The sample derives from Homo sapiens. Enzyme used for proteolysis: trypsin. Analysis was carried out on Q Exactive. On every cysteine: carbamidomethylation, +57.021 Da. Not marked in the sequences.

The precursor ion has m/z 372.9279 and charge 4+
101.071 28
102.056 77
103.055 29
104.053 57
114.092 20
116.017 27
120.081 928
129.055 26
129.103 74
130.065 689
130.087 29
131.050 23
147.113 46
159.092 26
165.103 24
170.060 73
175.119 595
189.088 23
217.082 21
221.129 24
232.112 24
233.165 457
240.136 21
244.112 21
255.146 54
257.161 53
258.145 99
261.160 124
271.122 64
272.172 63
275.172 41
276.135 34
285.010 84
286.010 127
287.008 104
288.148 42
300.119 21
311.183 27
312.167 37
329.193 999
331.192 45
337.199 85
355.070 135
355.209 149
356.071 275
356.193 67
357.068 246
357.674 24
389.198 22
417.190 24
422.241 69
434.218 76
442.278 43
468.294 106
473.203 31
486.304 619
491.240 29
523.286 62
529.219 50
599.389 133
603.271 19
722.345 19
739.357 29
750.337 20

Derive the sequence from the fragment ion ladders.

For precursor m/z 372.9279 and charge 4+: neutral mass 1487.682 Da.

y-ion series, C-terminus onward, starting at 19.018 (water plus a proton):
y1 147.113: +128.095 = K
y2 275.172: +128.059 = Q
y3 422.241: +147.069 = F
y4 523.286: +101.045 = T
y6 739.357: +216.071 = a gap that may be D + T, or E + S (this step gives no order)
Final y -> MH+: 749.33 = residues left unassigned

Reading the b ions from the N-terminus, with a proton (1.007) as the start:
b2 288.148: +287.141 = a gap that may be M + R, or T + W (this step gives no order)
b3 417.190: +129.042 = E
b4 603.271: +186.081 = W
b5 750.337: +147.066 = F

These steps get as far as <287.141>EWF<216.071>TFQK, leaving the gaps open.

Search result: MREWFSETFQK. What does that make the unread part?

- MR: calculated 287.142, observed 287.141
- SE: calculated 216.075, observed 216.071
Peptide mass: 1487.687 Da (calculated).

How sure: 0.99
Ion assignments: 101.07 [immonium Q] | 102.06 [immonium E] | 104.05 [immonium M] | 120.08 [immonium F] | 129.10 [y1-H2O] | 130.09 [y1-NH3] | 147.11 [y1] | 159.09 [immonium W] | 257.16 [y2-H2O] | 258.15 [y2-NH3] | 271.12 [b2-NH3] | 275.17 [y2] | 288.15 [b2] | 389.20 [a3] | 417.19 [b3] | 422.24 [y3] | 523.29 [y4] | 603.27 [b4] | 722.35 [y6-NH3] | 739.36 [y6] | 750.34 [b5]